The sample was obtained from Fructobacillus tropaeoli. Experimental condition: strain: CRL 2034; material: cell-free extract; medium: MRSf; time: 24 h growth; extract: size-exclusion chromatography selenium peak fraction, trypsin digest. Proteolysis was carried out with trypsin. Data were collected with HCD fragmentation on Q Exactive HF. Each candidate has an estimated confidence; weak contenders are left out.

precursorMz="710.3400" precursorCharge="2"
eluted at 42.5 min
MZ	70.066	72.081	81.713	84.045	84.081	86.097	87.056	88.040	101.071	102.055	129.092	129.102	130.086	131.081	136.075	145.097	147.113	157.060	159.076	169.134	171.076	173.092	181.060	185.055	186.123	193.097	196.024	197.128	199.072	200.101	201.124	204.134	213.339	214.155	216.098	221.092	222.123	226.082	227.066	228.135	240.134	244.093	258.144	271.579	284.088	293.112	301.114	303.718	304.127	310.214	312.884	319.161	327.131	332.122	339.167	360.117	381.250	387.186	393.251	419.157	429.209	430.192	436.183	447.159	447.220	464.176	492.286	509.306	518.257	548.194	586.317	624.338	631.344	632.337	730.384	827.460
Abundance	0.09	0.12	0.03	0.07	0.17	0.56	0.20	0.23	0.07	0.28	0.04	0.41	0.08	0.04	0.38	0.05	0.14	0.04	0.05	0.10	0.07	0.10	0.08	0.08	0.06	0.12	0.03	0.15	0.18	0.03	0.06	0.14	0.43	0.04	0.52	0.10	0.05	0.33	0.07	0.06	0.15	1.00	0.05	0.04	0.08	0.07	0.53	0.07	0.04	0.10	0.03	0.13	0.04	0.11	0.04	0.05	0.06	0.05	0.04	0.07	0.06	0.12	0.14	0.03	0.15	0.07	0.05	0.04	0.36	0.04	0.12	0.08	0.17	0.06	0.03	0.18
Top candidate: NEGYEPVIAQDGK
Estimated probability: 99%
Modifications: none
Calculated monoisotopic mass: 1418.6678 Da
Error: -1.6 ppm
Cleavages seen: 10 of 12
Species: Fructobacillus tropaeoli
Ion assignments: 70.07 = immonium P, 72.08 = immonium V, 84.05 = immonium E-H2O, 84.08 = immonium K-NH3, 86.10 = immonium L/I, 87.06 = a1, 88.04 = immonium D, 101.07 = immonium Q, 102.06 = immonium E, 129.10 = y1-H2O, 130.09 = y1-NH3, 136.08 = immonium Y, 147.11 = y1, 169.13 = int. PV-CO, 186.12 = y2-H2O, 193.10 = int. GY-CO, 197.13 = int. PV, 200.10 = int. AQ, 204.13 = y2, 216.10 = a2, 221.09 = int. GY, 226.08 = b2-H2O, 227.07 = b2-NH3, 244.09 = b2, 284.09 = b3-NH3, 293.11 = int. YE, 301.11 = b3, 310.21 = int. PVI, 319.16 = y3, 381.25 = int. PVIA, 429.21 = y4-H2O, 430.19 = y4-NH3, 436.18 = a4, 447.22 = y4, 464.18 = b4, 509.31 = int. PVIAQ, 518.26 = y5, 624.34 = int. PVIAQD, 631.34 = y6, 827.46 = y8